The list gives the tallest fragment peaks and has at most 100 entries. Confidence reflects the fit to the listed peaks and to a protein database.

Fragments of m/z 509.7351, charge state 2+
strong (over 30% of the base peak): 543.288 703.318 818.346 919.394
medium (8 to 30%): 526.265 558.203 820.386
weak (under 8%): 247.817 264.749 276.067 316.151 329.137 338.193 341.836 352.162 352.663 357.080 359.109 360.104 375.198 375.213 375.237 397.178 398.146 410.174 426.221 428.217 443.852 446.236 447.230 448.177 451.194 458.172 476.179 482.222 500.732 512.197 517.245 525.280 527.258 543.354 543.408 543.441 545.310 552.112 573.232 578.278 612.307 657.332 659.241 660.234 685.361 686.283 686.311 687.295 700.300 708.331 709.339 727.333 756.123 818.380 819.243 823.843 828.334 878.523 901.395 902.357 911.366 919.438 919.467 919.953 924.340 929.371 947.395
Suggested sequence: VTDC[+57.0215]PAGGNK (99%)
Chemical formula: C40H67N13O16S
Calculated monoisotopic mass: 1017.4549 Da
Precursor mass error: +0.7 ppm
Backbone bonds with an ion: 6 of 9
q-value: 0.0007
Precursor neutral mass: 1017.456 Da
Residues whose order the peaks leave open: G7-K10
Assignments:
| m/z | ion |
|---|---|
| 818.346 | y8 |
| 543.288 | y6 |
| 919.394 | y9 |
| 703.318 | y7 |
| 526.265 | y6-NH3 |
| 446.236 | y5 |
| 476.179 | b4 |
| 573.232 | b5 |
| 500.732 | parent-H2O²⁺ |
| 352.162 | y7²⁺ |
| 451.194 | y9-H2O²⁺ |
| 276.067 | internal DC[+57.0215] |
| 458.172 | b4-H2O |
| 375.198 | y4 |
| 316.151 | b3 |

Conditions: Sample details: organism: Oncorhynchus mykiss. The protease used was trypsin. The experiment used timsTOF Pro as its mass spectrometer.